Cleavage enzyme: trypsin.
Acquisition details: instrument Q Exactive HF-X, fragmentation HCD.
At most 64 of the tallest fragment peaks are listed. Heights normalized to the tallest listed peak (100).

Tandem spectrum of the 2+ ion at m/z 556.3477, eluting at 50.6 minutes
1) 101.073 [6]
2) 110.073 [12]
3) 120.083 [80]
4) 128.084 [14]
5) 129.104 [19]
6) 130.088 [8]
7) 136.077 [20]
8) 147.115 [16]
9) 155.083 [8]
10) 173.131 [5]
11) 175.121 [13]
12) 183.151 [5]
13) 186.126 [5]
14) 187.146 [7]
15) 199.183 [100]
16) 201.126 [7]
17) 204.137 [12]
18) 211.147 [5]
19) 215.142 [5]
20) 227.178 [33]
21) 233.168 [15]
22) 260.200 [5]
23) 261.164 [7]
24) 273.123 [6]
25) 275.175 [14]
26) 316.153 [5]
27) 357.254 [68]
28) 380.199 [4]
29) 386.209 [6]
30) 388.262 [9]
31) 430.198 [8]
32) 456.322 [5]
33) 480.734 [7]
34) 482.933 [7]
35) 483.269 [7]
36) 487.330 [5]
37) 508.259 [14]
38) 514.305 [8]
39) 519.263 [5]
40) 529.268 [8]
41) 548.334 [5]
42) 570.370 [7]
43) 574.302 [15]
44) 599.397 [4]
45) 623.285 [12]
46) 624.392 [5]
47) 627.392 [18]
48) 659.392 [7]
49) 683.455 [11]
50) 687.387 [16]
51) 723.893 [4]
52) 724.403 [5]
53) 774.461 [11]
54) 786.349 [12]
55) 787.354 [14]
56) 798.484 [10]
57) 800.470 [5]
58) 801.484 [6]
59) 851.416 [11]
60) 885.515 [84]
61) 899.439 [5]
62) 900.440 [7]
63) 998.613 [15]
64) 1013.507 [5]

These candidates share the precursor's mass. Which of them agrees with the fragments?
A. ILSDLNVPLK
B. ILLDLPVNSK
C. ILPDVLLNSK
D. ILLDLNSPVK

Option A.

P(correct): 0.99
Ion assignments: 147.115 = y1, 260.200 = y2, 357.254 = y3, 456.322 = y4, 570.370 = y5, 683.455 = y6, 798.484 = y7, 885.515 = y8, 227.178 = b2, 129.104 = y1-18, 130.088 = y1-17, 199.183 = a2, 316.153 = internal-LSD, 430.198 = internal-SDLN
Another precursor seems to contribute: KLNSAIFPGSQGGPLEHVIAGK, charge 4, m/z 555.82; its peaks: 204.137 = y2, 275.175 = y3, 388.262 = y4, 487.330 = y5, 514.305 = b5, 624.392 = y6, 627.392 = b6, 774.461 = b7